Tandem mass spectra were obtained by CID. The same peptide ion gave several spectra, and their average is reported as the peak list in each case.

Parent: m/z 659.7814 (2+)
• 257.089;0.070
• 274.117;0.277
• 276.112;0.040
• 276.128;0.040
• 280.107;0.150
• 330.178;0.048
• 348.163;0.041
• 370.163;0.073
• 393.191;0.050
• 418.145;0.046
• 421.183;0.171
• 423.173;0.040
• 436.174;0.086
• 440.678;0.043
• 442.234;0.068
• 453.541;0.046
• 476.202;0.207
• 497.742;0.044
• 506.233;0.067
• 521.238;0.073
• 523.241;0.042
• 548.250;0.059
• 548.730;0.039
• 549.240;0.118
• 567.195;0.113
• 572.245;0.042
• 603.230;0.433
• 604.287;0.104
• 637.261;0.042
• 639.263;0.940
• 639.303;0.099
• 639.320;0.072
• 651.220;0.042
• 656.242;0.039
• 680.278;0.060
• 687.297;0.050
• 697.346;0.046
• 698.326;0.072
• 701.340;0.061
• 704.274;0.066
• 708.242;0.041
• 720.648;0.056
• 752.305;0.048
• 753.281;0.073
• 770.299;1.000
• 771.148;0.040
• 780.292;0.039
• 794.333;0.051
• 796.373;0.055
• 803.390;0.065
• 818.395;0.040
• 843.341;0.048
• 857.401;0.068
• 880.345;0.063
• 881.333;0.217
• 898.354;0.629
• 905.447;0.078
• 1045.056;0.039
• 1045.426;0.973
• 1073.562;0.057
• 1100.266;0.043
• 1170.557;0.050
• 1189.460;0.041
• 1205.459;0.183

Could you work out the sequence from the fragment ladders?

The 2+ precursor at m/z 659.7814 corresponds to a neutral mass of 1317.548 Da.

Here is the y series, read from the C-terminus and starting from water plus a proton (19.018):
y? 476.202: +457.184 = an unread stretch
y? 639.263: +163.061 = Y
y? 770.299: +131.036 = M
y? 898.354: +128.055 = Q
y? 1045.426: +147.072 = F
y? 1205.459: +160.033 = a gap that fits C + G (order open)
Last y ion to MH+: 113.10 = L/I

b fragments, read from the N-terminus, starting with one proton (1.007):
b2 274.117: +273.110 = a gap that fits S + W (order open)
b3 421.183: +147.066 = F
b4 549.240: +128.057 = Q
b5 680.278: +131.038 = M
b6 843.341: +163.063 = Y
The whole peptide (MH+ - H2O) lies 457.20 above the last b ion, matching an unread stretch

The steps fix L<gap 160.033>FQMY<gap 457.184>, where a mass stands for residues that they leave open. Each L may be isoleucine.

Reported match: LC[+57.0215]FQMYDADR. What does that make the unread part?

The gap of 160.033 is C[+57.0215], calculated 160.031.
The gap of 457.184 is DADR, calculated 457.192.
Total: 1317.548 Da calculated, 1317.548 Da from the precursor.

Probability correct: 0.99
Fragment annotation: 274.117 (b2+), 276.128 (int(FQ)), 393.191 (a3+), 421.183 (b3+), 440.678 (y7-H2O++), 476.202 (y4+), 521.238 (a4+), 549.240 (b4+), 567.195 (int(C[+57.0215]FQM)), 603.230 (y9++), 639.263 (y5+), 680.278 (b5+), 753.281 (y6-NH3+), 770.299 (y6+), 843.341 (b6+), 880.345 (y7-H2O+), 881.333 (y7-NH3+), 898.354 (y7+), 1045.426 (y8+), 1205.459 (y9+)